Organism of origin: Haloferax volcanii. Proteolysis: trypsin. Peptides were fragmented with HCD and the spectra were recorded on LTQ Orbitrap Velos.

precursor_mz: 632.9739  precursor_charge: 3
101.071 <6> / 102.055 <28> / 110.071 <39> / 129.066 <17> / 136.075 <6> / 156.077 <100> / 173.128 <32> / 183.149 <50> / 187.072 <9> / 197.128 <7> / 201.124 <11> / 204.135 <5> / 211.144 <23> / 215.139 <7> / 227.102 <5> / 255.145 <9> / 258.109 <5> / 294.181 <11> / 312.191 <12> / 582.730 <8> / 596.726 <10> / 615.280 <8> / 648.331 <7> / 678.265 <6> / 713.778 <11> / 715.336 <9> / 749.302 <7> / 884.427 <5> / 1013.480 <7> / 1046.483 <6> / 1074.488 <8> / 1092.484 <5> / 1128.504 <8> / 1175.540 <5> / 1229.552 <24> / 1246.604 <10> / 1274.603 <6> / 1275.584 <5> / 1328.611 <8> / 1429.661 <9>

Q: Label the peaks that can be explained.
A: 101.07 a2; 102.06 imm. E; 110.07 imm. H; 129.07 b2; 156.08 y1; 173.13 int. TV-CO; 183.15 int. PL-CO; 187.07 int. GE; 197.13 int. LT-H2O; 201.12 int. TV; 211.14 int. PL; 215.14 int. LT; 227.10 int. EP; 255.15 y2; 258.11 b3; 294.18 int. PLT-H2O; 312.19 int. PLT; 615.28 y10^2; 715.34 y12^2; 884.43 b9; 1013.48 b10; 1128.50 y9; 1229.55 y10; 1328.61 y11; 1429.66 y12

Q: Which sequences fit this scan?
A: AGEPLTVTDEGREWTVH
Chance of being right: 99%

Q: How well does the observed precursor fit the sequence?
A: The expected m/z is 632.9744, making the error -0.8 ppm.

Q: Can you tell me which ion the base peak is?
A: m/z 156.077, ion y1, the last residue (H), charge 1+.